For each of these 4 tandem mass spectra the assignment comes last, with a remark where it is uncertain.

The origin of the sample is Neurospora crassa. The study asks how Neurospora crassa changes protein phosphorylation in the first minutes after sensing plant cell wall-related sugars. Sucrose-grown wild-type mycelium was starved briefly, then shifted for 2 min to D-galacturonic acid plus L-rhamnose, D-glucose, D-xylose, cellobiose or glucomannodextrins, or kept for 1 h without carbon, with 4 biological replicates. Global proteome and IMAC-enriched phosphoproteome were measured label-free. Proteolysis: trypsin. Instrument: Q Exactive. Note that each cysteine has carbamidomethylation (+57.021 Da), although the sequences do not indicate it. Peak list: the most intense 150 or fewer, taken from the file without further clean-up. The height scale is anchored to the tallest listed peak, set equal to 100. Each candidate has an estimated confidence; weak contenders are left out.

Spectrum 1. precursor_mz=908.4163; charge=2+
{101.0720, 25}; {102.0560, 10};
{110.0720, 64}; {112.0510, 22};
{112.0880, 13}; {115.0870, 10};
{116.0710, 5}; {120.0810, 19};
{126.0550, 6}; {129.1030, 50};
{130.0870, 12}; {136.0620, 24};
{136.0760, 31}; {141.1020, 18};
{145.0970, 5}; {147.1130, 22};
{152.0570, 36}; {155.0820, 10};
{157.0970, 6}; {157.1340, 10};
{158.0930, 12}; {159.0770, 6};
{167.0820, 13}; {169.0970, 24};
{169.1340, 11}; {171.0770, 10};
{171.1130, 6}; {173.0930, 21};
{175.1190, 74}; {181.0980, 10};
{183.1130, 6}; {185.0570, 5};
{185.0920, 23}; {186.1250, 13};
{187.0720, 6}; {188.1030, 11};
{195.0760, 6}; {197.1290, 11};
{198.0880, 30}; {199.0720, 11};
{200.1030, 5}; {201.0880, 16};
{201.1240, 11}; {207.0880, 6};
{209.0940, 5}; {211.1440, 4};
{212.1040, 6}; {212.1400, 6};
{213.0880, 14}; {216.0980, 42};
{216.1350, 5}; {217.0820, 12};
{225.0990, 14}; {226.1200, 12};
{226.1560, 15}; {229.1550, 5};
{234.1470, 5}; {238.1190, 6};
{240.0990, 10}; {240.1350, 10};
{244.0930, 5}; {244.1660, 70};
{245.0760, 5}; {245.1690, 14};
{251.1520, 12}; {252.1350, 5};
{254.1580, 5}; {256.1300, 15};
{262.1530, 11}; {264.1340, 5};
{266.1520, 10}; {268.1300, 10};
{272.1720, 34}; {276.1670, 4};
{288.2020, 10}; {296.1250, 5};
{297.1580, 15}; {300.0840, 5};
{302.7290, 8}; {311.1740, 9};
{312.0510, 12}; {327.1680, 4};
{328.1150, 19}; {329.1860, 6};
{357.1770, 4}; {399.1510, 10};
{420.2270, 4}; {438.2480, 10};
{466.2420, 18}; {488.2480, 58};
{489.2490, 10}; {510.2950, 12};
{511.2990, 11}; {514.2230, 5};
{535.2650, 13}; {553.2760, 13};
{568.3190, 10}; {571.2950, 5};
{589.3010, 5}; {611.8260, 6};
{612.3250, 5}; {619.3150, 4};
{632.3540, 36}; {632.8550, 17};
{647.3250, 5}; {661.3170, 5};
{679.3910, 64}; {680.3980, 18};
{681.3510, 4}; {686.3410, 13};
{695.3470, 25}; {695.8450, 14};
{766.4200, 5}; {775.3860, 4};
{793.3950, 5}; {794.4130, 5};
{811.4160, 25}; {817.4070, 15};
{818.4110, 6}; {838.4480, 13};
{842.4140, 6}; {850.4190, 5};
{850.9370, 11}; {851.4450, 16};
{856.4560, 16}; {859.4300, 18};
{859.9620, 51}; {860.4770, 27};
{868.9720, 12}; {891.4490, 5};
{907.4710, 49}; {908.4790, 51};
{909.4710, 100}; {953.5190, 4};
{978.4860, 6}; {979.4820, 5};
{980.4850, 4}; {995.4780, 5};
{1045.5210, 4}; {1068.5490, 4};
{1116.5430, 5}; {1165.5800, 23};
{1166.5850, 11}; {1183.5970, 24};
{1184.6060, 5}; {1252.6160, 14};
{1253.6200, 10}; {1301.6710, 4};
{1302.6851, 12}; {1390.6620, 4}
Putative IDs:
1. NTLHS[+79.9663]PTEGPLTPSER (probable, 85%)
Elemental formula: C73H119N22O30P | Mass error: -1.1 ppm | Protein: Intracellular protein transporter (NCU06774, Q1K8Z5) | Protein positions: 286-301 | Measured neutral mass: 1814.818 Da | Order not fixed by the main ion series: N1-T2, P6-E8, G9-L11, P13-E15
Ion assignments: 175.1190 (y1+) | 110.0720 (H immonium) | 488.2480 (y4+) | 216.0980 (b2+) | 198.0880 (b2-H2O+) | 695.3470 (y13-H3PO4++) | 1183.5970 (y11+) | 1165.5800 (y11-H2O+) | 466.2420 (b4+) | 859.4300 (precursor-H3PO4++) | 856.4560 (y8+) | 1252.6160 (y12-H3PO4+) | 695.8450 (y13-H3PO4++ isotope) | 112.0880 (R-NH3 immonium) | 535.2650 (b5-H3PO4+) | 838.4480 (y8-H2O+) | 158.0930 (y1-NH3+) | 188.1030 (a2+) | 199.0720 (b2-NH3+) | 1166.5850 (y11-H2O+ isotope) | 489.2490 (y4+ isotope) | 1253.6200 (y12-H3PO4+ isotope) | 102.0560 (E immonium) | 438.2480 (a4+) | 311.1740 (b3-H2O+) | 329.1860 (b3+) | 589.3010 (y5+) | 1184.6060 (y11+ isotope)

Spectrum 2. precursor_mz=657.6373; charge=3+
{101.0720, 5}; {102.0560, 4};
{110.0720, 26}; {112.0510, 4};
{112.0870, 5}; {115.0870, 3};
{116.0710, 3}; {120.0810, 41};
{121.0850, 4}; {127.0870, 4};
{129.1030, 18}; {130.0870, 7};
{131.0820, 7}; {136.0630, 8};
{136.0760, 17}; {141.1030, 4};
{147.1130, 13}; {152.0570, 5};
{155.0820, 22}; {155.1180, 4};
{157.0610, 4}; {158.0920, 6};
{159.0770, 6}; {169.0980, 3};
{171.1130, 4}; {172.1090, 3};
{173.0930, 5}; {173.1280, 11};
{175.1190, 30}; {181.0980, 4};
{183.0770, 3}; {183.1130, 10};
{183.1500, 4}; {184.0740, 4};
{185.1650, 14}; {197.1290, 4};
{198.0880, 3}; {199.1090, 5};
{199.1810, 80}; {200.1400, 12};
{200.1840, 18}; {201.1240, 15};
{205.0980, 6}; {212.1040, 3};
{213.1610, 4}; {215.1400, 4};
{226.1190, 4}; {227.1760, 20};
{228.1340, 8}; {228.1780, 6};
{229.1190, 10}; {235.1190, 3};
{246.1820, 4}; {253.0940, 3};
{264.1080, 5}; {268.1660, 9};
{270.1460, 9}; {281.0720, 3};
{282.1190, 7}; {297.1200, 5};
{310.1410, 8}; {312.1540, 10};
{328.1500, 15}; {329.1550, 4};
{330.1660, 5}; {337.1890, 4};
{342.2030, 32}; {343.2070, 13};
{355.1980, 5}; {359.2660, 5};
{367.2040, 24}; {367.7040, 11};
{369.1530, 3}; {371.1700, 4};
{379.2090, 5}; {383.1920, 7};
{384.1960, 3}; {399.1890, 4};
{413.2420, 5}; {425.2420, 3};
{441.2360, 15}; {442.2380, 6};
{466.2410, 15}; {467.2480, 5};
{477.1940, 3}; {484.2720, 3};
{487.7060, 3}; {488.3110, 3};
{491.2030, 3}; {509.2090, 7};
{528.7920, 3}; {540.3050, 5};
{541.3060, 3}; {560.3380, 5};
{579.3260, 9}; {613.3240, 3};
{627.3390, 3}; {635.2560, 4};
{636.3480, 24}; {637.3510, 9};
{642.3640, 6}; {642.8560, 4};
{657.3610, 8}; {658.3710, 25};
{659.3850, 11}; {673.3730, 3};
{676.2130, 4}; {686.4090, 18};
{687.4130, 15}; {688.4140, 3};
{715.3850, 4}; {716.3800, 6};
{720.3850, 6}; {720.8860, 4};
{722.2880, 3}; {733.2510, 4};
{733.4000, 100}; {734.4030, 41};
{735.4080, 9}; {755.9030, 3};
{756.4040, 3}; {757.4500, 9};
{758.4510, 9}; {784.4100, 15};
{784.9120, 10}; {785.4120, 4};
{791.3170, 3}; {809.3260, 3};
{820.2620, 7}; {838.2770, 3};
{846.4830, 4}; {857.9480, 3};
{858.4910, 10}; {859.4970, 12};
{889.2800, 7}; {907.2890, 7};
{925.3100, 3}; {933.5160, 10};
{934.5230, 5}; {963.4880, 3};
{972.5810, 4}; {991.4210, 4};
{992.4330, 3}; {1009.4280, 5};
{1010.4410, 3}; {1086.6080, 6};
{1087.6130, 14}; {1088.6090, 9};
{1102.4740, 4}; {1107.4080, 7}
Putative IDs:
1. SGHSS[+79.9663]ASGSSLSLPGLSFGR (uncertain, 50%)
2. SGHS[+79.9663]SASGSSLSLPGLSFGR (uncertain, 40%)
Protein: Protein sip-5 (sip-5, Q7S6X4) | Protein positions: 588-607 | Measured neutral mass: 1969.890 Da
Ion assignments, taking the likeliest candidate: 733.4000 (y7+) | 120.0810 (F immonium) | 734.4030 (y7+ isotope) | 175.1190 (y1+) | 110.0720 (H immonium) | 367.2040 (y7++) | 636.3480 (y6+) | 466.2410 (y4+) | 367.7040 (y7++ isotope) | 933.5160 (y9+) | 268.1660 (internal LPG) | 637.3510 (y6+ isotope) | 579.3260 (y5+) | 735.4080 (y7+ 2nd isotope) | 1107.4080 (b12-H2O+) | 509.2090 (b6-H3PO4+) | 282.1190 (b3+) | 820.2620 (b9-H2O+) | 907.2890 (b10-H2O+) | 716.3800 (y7-NH3+) | 158.0920 (y1-NH3+) | 379.2090 (y3+) | 355.1980 (internal SLPG) | 934.5230 (y9+ isotope) | 264.1080 (b3-H2O+) | 467.2480 (y4+ isotope) | 112.0870 (R-NH3 immonium) | 121.0850 (F immonium isotope) | 846.4830 (y8+) | 715.3850 (y7-H2O+) | 676.2130 (b7-H2O+) | 838.2770 (b9+) | 369.1530 (b4+) | 925.3100 (b10+)

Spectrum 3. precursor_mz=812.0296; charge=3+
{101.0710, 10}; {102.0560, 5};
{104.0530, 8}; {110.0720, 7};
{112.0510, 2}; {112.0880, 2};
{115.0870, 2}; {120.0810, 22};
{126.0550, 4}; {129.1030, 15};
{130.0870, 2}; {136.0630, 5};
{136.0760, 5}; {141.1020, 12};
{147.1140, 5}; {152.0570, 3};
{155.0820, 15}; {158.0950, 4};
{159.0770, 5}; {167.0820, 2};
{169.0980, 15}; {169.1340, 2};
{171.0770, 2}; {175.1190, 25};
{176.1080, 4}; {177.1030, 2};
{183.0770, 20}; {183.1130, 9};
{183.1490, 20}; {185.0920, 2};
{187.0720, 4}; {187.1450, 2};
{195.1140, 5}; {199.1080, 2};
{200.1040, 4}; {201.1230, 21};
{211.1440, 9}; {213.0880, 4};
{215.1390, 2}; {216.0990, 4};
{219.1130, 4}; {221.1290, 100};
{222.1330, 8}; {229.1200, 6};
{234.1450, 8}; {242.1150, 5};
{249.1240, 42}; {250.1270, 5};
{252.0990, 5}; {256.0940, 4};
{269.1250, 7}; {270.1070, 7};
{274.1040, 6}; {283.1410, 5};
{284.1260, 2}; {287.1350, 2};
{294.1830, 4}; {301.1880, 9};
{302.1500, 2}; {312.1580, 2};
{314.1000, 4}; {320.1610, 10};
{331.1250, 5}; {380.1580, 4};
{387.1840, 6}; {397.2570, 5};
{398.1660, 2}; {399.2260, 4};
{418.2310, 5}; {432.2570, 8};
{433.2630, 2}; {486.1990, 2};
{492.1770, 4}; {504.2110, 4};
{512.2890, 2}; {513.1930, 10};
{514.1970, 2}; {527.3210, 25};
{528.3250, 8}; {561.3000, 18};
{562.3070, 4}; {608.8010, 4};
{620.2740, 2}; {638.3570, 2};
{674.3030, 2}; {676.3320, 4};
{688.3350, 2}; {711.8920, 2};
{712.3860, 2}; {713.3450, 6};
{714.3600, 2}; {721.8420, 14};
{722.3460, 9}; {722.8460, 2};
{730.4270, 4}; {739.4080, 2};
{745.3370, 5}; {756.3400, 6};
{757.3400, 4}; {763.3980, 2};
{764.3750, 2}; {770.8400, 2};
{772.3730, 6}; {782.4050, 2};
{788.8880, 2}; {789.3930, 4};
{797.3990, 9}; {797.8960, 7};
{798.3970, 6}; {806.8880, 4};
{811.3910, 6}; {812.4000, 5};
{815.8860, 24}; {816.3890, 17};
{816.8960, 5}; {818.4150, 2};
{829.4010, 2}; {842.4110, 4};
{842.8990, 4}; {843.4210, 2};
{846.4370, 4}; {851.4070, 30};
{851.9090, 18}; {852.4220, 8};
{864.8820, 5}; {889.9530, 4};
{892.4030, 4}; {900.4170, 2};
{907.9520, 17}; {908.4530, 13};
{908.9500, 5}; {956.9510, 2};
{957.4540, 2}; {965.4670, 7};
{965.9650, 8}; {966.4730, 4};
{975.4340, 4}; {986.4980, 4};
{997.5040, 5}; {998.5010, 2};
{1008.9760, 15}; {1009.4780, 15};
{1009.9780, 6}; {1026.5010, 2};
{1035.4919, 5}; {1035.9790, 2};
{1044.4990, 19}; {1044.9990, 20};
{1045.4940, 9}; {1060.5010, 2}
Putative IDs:
1. TFASDLASTPERVS[+79.9663]SEDESAVR (probable, 95%)
Elemental formula: C97H157N28O43P | Mass error: -1.1 ppm | Protein: PH domain-containing protein (NCU02750, Q7SGA0) | Protein positions: 625-646 | Measured neutral mass: 2433.067 Da | Order not fixed by the main ion series: T1-F2, S4-A7, S8-T9, P10-S14, S15-E16, S19-V21
Ion assignments: 221.1290 (a2+) | 249.1240 (b2+) | 851.4070 (y16-H3PO4++) | 175.1190 (y1+) | 815.8860 (y15-H3PO4++) | 120.0810 (F immonium) | 201.1230 (internal DL-CO) | 1044.9990 (y20-H3PO4++ isotope) | 1044.4990 (y20-H3PO4++) | 851.9090 (y16-H3PO4++ isotope) | 561.3000 (y5+) | 907.9520 (y17-H3PO4++) | 816.3890 (y15-H3PO4++ isotope) | 1009.4780 (y19-H3PO4++ isotope) | 1008.9760 (y19-H3PO4++) | 721.8420 (y13-H3PO4++) | 908.4530 (y17-H3PO4++ isotope) | 320.1610 (b3+) | 722.3460 (y13-H3PO4++ isotope) | 1045.4940 (y20-H3PO4++ 2nd isotope) | 222.1330 (a2+ isotope) | 965.9650 (y18-H3PO4++ isotope) | 432.2570 (y4+) | 965.4670 (y18-H3PO4++) | 772.3730 (y14-H3PO4++) | 229.1200 (internal DL) | 274.1040 (internal ASD) | 1009.9780 (y19-H3PO4++ 2nd isotope) | 816.8960 (y15-H3PO4++ 2nd isotope) | 908.9500 (y17-H3PO4++ 2nd isotope) | 250.1270 (b2+ isotope) | 102.0560 (E immonium) | 864.8820 (y15++) | 159.0770 (internal AS) | 892.4030 (y8+) | 158.0950 (y1-NH3+) | 608.8010 (y11-H3PO4++) | 504.2110 (b5-H2O+) | 966.4730 (y18-H3PO4++ 2nd isotope) | 219.1130 (internal FA) | 256.0940 (internal ASD-H2O) | 562.3070 (y5+ isotope) | 676.3320 (y6+) | 112.0880 (R-NH3 immonium) | 1060.5010 (y10-H3PO4+) | 770.8400 (y13++) | 302.1500 (b3-H2O+) | 433.2630 (y4+ isotope) | 199.1080 (internal TP) | 722.8460 (y13-H3PO4++ 2nd isotope)

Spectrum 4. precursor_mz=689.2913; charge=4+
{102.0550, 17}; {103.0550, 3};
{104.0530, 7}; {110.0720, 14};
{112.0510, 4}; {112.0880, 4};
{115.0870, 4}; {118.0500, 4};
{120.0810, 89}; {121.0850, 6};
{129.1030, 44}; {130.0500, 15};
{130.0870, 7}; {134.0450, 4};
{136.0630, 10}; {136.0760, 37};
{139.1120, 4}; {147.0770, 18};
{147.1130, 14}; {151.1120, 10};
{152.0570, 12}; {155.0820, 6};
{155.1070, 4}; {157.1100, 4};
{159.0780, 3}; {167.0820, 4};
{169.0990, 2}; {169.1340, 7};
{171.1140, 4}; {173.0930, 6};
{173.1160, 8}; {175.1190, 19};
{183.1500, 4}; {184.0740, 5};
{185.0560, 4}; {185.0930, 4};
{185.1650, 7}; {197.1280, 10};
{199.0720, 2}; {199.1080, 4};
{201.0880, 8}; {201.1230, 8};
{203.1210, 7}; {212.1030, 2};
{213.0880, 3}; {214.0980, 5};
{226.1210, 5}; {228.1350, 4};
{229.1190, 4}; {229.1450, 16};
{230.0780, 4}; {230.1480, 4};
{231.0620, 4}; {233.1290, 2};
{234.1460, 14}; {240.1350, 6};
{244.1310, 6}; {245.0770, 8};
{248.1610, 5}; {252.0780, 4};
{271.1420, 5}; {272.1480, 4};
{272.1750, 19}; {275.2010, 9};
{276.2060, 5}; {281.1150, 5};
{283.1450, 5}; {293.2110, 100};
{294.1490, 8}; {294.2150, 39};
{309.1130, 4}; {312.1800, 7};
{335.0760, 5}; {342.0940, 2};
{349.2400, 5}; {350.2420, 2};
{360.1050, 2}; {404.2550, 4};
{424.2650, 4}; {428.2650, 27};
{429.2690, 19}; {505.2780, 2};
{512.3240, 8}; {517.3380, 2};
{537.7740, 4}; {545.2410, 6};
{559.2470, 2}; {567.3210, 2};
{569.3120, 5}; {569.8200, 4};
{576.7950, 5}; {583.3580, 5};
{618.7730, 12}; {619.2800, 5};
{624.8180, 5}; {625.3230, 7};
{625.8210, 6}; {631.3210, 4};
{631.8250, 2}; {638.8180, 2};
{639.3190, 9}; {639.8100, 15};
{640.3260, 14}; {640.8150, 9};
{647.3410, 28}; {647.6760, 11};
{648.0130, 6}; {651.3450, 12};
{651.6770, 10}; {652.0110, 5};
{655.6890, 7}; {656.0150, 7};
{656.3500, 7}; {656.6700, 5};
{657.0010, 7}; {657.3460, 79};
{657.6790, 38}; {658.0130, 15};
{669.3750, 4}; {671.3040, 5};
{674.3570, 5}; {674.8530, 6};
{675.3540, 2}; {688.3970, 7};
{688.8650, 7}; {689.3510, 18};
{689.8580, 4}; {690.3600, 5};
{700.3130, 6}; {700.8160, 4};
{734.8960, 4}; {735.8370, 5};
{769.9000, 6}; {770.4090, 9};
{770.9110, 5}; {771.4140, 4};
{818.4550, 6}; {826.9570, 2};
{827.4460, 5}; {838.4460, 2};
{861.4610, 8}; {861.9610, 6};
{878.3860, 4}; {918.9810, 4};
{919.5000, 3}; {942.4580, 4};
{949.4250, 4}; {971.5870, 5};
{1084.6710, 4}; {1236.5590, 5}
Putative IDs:
1. KLNGVAEDDEDAYFS[+79.9663]AAEEDRDSK (probable, 90%)
Elemental formula: C111H169N30O50P | Mass error: +0.7 ppm | Protein: Peroxisomal ATPase PEX6 (pex-6, Q7SGP2) | Protein positions: 265-288 | Measured neutral mass: 2753.136 Da | Order not fixed by the main ion series: K1-V5, E7-D9, E10-A16, E18-D20, R21-D22
Ion assignments: 120.0810 (F immonium) | 129.1030 (y1-H2O+) | 136.0760 (Y immonium) | 102.0550 (E immonium) | 234.1460 (y2+) | 147.1130 (y1+) | 618.7730 (y11-H3PO4++) | 512.3240 (b5+) | 130.0870 (y1-NH3+) | 545.2410 (y10-H3PO4++) | 700.3130 (y12-H3PO4++) | 121.0850 (F immonium isotope) | 1236.5590 (y11-H3PO4+) | 735.8370 (y13-H3PO4++) | 619.2800 (y11-H3PO4++ isotope) | 271.1420 (internal NGV) | 583.3580 (b6+) | 700.8160 (y12-H3PO4++ isotope) | 949.4250 (y8+) | 878.3860 (y7+) | 942.4580 (b9+) | 228.1350 (internal GVA) | 112.0880 (R-NH3 immonium) | 505.2780 (y4+) | 169.0990 (y4+++) | 360.1050 (internal EDD) | 342.0940 (internal EDD-H2O)